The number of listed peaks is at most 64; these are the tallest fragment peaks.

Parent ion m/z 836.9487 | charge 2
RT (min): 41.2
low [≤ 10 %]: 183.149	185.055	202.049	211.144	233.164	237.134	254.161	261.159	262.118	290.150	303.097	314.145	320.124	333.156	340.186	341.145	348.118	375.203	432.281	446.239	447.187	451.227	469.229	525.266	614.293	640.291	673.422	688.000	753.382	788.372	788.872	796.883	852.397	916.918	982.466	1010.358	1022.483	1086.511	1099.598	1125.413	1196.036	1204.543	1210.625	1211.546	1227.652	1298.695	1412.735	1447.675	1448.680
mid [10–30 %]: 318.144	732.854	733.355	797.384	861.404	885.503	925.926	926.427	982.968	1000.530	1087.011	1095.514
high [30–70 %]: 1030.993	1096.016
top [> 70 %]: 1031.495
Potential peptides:
- LFNAQVDPDQIALTK (90%)
Modified residues: none; Theoretical neutral mass: 1671.8832 Da; Mass error: -0.2 ppm; Share of listed intensity explained: 15%; Taxon: Chaetomium thermophilum; Measured neutral mass: 1671.883 Da; Stretches of unproven order: L1-F2, P8-D9, Q10-I11, A12-K15
Ions assigned: y8 = 885.503, y9 = 1000.530, y10 = 1099.598, b9-H2O = 982.466, a2 = 233.164, b3 = 375.203, b2 = 261.159, y4 = 432.281, y11 = 1227.652, b4 = 446.239, y11-NH3 = 1210.625, y12 = 1298.695, y13 = 1412.735, y6 = 673.422

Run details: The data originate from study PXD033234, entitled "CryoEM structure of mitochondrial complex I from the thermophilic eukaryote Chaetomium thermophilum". Source organism: Thermochaetoides thermophila. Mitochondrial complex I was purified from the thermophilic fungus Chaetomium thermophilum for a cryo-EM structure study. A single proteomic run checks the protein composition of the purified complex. The sample: material: purified mitochondrial complex I. Proteolytic enzyme: trypsin. Recorded with HCD fragmentation (instrument: Orbitrap Fusion Lumos).